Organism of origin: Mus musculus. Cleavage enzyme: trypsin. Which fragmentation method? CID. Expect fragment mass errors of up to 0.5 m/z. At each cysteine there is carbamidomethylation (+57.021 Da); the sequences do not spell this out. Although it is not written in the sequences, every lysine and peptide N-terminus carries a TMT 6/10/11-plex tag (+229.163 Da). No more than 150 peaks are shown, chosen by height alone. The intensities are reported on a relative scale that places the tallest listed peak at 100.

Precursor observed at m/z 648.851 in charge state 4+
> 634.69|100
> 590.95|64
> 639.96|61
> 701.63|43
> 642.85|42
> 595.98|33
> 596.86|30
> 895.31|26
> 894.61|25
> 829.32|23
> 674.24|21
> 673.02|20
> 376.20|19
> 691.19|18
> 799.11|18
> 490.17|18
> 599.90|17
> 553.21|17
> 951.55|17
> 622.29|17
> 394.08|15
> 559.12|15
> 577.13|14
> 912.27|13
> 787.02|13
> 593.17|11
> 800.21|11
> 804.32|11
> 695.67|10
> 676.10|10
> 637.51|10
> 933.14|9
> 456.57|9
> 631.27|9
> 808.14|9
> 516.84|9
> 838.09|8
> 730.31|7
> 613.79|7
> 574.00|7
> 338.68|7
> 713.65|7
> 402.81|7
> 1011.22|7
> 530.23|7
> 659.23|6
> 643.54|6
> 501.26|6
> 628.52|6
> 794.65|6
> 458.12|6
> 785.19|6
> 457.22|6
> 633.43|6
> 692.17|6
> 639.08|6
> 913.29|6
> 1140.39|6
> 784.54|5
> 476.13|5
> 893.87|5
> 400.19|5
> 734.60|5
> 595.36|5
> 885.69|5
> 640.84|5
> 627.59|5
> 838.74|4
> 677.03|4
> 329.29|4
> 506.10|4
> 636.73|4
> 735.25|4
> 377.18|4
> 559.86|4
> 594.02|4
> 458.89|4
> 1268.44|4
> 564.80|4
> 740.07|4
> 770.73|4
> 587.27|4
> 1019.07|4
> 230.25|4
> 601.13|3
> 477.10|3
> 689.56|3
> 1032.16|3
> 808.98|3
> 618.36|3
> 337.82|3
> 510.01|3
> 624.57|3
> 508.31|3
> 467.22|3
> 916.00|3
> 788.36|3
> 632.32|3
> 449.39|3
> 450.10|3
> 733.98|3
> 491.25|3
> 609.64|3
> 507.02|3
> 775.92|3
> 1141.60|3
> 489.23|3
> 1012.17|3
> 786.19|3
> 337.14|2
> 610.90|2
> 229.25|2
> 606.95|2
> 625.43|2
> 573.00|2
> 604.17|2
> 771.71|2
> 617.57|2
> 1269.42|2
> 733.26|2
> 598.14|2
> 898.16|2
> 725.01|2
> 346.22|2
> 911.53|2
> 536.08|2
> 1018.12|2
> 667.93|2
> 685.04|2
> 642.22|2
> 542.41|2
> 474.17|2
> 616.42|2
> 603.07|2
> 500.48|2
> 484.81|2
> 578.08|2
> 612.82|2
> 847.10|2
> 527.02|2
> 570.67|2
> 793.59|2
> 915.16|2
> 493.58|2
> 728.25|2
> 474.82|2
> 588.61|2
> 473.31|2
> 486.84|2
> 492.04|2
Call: TCRPSTQSAQIESLLNSNK
Posterior probability: 99%
Formula: C102[13C]8H188N30[15N]2O37S
Theoretical neutral mass: 2591.3743 Da
Cleavages seen: 6 of 18
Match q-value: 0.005
Protein match: Alpha-1,6-mannosyl-glycoprotein 2-beta-N-acetylglucosaminyltransferase (Mgat2, Q921V5)
Location: 380-398
Measured neutral mass: 2591.375 Da
Fragment assignments: 376.20 y1, 490.17 y2, 577.13 y3, 691.19 y4, 804.32 y5, 701.63 y17(3+), 895.31 b14(2+), 951.55 b15(2+), 559.12 y3-18, 829.32 b13-18(2+), 674.24 y4-17 or b10(2+), 377.18 y1+i, 578.08 y3+i, 692.17 y4+i